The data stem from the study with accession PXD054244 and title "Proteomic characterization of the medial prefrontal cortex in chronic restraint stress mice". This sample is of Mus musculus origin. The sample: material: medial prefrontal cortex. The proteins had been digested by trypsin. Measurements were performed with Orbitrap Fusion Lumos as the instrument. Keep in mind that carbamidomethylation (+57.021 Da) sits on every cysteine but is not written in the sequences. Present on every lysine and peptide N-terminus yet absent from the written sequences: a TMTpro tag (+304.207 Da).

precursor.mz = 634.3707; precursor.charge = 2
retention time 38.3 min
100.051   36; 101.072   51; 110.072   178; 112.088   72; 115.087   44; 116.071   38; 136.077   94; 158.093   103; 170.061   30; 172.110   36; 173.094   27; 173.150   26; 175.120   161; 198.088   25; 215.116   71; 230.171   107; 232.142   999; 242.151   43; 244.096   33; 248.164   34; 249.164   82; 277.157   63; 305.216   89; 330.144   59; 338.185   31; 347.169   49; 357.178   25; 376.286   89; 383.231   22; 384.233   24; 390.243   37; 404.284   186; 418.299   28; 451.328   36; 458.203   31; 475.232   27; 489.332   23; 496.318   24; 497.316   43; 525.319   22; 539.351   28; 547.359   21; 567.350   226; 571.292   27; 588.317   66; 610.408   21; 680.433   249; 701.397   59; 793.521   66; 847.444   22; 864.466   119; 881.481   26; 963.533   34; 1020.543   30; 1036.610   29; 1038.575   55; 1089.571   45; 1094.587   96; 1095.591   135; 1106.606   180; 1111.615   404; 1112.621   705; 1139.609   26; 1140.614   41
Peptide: VYLLQDGR, probability 99%
Mods: only the fixed ones
Calculated mass: 1266.7257 Da
Matched intensity: 54%
Cleavages seen: 7 of 7
Protein's organism: Mus musculus
Precursor neutral mass: 1266.727 Da
Order not fixed by the main ion series: none
Peak identities:
m/z 101.072: imm. Q
m/z 112.088: imm. R-17
m/z 136.077: imm. Y
m/z 158.093: y1-17
m/z 175.120: y1
m/z 215.116: y2-17
m/z 232.142: y2
m/z 242.151: internal LQ
m/z 244.096: internal QD
m/z 277.157: internal YL
m/z 305.216: cleaved tag
m/z 330.144: y3-17
m/z 347.169: y3
m/z 357.178: internal LQD
m/z 376.286: a1
m/z 390.243: internal YLL
m/z 404.284: b1
m/z 458.203: y4-17
m/z 475.232: y4
m/z 539.351: a2
m/z 567.350: b2
m/z 571.292: y5-17
m/z 588.317: y5
m/z 680.433: b3
m/z 701.397: y6
m/z 793.521: b4
m/z 847.444: y7-17
m/z 864.466: y7
m/z 1036.610: b6